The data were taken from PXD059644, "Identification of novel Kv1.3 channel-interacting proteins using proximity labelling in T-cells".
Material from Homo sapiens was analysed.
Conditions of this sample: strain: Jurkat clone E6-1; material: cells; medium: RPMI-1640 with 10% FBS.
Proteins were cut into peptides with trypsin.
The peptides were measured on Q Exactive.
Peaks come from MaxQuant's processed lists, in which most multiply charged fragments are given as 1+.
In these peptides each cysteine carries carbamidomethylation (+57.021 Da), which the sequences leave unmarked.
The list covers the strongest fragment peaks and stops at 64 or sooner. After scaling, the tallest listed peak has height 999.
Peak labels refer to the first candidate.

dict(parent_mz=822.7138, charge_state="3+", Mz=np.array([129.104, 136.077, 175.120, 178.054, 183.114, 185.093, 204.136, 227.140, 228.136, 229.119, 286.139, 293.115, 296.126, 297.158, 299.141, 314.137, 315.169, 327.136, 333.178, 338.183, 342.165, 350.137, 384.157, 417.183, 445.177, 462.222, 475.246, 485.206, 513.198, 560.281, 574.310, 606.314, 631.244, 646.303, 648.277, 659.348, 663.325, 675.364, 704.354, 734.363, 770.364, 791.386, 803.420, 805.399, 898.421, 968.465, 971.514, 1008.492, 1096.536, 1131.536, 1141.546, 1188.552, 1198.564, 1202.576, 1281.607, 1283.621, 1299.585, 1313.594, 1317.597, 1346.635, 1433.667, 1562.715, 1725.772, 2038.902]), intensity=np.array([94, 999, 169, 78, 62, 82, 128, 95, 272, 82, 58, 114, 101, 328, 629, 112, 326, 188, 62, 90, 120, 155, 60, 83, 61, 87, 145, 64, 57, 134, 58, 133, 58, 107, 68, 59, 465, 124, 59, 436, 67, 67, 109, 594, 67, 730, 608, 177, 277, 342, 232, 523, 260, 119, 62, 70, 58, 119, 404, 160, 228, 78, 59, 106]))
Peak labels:
175.120,y(1)
338.183,y(2)
475.246,y(3)
574.310,y(4)
675.364,y(5)
803.420,y(6)
971.514,y(8)
1131.536,y(9)
1202.576,y(10)
1346.635,y(12)
1433.667,y(13)
1562.715,y(14)
1725.772,y(15)
2038.902,y(18)
228.136,b(2)
315.169,b(3)
297.158,b(3)-H2O
1317.597,b(13)-H2O
296.126,int PSE-H2O
314.137,int PSE
136.077,immonium Y
Putative peptide: LNSLPSEYESGSACPAQTVHYR
How sure: 99%
Matched intensity: 41%
Bond coverage: 16 of 21
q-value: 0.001
Organism: Homo sapiens
Residues the ladder does not order: L1-N2, P5-E7, G11-S12, P15-A16